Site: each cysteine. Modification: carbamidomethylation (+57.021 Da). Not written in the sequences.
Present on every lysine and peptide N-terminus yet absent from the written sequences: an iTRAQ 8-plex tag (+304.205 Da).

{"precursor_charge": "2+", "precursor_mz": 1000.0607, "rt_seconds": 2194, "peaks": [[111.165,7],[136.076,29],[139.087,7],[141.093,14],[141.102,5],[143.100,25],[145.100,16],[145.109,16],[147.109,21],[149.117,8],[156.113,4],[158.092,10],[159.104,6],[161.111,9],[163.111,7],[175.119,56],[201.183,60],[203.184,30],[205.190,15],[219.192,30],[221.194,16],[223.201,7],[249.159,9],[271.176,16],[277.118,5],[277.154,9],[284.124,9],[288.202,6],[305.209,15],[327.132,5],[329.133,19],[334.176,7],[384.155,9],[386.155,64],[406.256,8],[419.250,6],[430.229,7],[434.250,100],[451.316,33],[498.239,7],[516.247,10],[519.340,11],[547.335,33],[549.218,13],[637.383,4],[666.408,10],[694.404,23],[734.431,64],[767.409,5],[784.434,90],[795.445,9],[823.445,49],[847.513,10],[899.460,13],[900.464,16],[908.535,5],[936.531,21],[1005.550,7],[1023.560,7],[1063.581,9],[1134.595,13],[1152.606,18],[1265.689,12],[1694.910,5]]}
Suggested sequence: ELFEISELPGEK (confidence 99%)
Mods: only the fixed ones
Calculated monoisotopic mass: 1998.1135 Da
Cleavages seen: 10 of 11
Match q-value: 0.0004
Taxon: Microcystis aeruginosa
Observed mass: 1998.107 Da
What each peak is: 451.316 y1; 637.383 y3; 734.431 y4; 847.513 y5; 1063.581 y7; 434.250 b1; 547.335 b2; 694.404 b3; 823.445 b4; 936.531 b5; 1023.560 b6; 1152.606 b7; 1265.689 b8; 1005.550 b6-H2O; 1134.595 b7-H2O; 406.256 a1; 519.340 a2; 666.408 a3; 795.445 a4; 908.535 a5; 284.124 internal PGE; 305.209 tag ion

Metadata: The origin of the sample is Microcystis aeruginosa. Sample details: strain: FACHB-905; material: cells; medium: BG-11 with varied phosphorus; time: 7 days; mixed conditions: phosphorus 5.4 mg/L (2 replicates), 0.054 mg/L (3 replicates), 0 mg/L (3 replicates); fraction: SCX fraction 5. Digested with trypsin. Instrument = Q Exactive HF; fragmentation = HCD.